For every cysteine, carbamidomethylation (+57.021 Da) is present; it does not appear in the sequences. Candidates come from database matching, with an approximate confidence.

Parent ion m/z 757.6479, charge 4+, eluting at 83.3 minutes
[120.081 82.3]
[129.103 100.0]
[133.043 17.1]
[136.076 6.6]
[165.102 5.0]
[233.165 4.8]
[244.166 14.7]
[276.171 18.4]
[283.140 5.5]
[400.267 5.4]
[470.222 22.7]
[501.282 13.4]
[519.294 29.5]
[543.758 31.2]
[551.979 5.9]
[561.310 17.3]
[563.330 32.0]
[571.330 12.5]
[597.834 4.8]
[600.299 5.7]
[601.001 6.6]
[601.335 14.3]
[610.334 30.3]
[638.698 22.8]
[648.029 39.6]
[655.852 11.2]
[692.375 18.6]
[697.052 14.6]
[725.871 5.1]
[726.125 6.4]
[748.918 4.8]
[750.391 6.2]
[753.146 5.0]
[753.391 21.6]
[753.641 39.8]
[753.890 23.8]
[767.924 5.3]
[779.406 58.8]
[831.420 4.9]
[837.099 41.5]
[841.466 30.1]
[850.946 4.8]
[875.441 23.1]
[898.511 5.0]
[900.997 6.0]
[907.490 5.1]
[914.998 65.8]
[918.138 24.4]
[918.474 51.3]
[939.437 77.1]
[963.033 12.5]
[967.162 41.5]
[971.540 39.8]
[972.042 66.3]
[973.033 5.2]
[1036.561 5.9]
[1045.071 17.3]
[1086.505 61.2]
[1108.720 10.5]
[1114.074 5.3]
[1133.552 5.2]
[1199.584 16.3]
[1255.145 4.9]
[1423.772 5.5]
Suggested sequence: KFKDPNAPKRPPSAFFLFCSEYRPK (prob. 0.99)
Modified residues: only the fixed ones; Chemical formula: C142H211N37O35S; Mass error: +1.2 ppm; Bonds covered: 15 of 24; From protein: High mobility group protein B1 (HMGB1, P09429)
Ion assignments: 129.103 (y1-H2O+), 120.081 (immonium F), 939.437 (y7+), 972.042 (b17++ isotope), 914.998 (b16++), 1086.505 (y8+), 779.406 (y6+), 918.474 (y23+++ isotope), 967.162 (y24+++), 837.099 (y21+++), 753.641 (precursor-NH3++++ isotope), 971.540 (b17++), 648.029 (b17+++), 563.330 (y4+), 543.758 (y8++), 610.334 (b16+++), 841.466 (b15++), 519.294 (b4+), 918.138 (y23+++), 753.890 (precursor-NH3++++ 2nd isotope), 875.441 (y22+++), 470.222 (y7++), 753.391 (precursor-NH3++++), 692.375 (y5+), 276.171 (b2+), 1045.071 (b18++), 561.310 (b15+++), 133.043 (immonium C(cam)), 1199.584 (y9+), 244.166 (y2+), 697.052 (b18+++), 501.282 (b4-H2O+), 963.033 (b17-NH3++), 136.076 (immonium Y), 750.391 (b19+++), 1036.561 (b18-NH3++), 600.299 (y9++), 283.140 (internal-PNA), 400.267 (y3+), 1114.074 (y18++), 767.924 (b14++), 753.146 (precursor-H2O++++), 1255.145 (y21++)

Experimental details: Source organism: Homo sapiens. Sample details: strain: K562; material: cytoplasmic fraction; extract: total protein; method: nanoLC-MS/MS Q Exactive Plus, data-dependent; fraction: unfractionated. Digestion protease: trypsin. Fragmentation mode: HCD.